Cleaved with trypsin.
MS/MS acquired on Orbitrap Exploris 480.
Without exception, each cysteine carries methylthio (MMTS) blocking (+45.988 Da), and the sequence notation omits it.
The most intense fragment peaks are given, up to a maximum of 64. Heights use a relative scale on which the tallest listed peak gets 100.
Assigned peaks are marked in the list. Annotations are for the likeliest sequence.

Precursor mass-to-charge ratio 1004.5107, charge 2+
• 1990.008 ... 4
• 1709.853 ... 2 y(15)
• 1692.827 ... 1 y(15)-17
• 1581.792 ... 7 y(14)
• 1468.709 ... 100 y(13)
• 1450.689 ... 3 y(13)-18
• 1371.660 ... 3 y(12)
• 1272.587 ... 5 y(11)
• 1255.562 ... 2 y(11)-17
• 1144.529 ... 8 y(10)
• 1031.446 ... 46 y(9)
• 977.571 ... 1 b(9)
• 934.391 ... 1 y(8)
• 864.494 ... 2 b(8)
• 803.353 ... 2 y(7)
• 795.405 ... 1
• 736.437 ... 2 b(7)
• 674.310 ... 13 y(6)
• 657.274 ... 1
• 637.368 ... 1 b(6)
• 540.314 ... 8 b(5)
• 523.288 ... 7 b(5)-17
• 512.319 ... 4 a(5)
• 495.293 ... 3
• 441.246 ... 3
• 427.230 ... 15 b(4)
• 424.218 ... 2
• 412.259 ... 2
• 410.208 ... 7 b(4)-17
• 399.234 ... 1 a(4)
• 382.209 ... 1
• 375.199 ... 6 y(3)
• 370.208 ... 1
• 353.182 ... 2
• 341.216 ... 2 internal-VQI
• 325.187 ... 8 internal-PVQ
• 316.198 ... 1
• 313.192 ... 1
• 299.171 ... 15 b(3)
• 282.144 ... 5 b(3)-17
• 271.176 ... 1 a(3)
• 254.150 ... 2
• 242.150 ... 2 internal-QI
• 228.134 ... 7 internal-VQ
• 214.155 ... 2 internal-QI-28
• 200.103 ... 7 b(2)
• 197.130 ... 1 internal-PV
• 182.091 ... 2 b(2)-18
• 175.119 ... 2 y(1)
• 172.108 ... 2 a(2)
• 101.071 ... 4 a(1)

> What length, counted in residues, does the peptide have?
A total of 18 residues.

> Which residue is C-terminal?
Arginine (R).

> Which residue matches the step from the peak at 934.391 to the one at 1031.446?
gap=97.055; residue=proline (P); residue mass=97.053

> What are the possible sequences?
1. QAVQIPVQIPMEPSDAER: firm

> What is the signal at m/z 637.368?
That peak, m/z 637.368, is b(6): the first 6 residues (QAVQIP), charge 1+.

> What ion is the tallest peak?
For m/z 1468.709, the assignment is y(13): the last 13 residues (PVQIPMEPSDAER), charge 1+.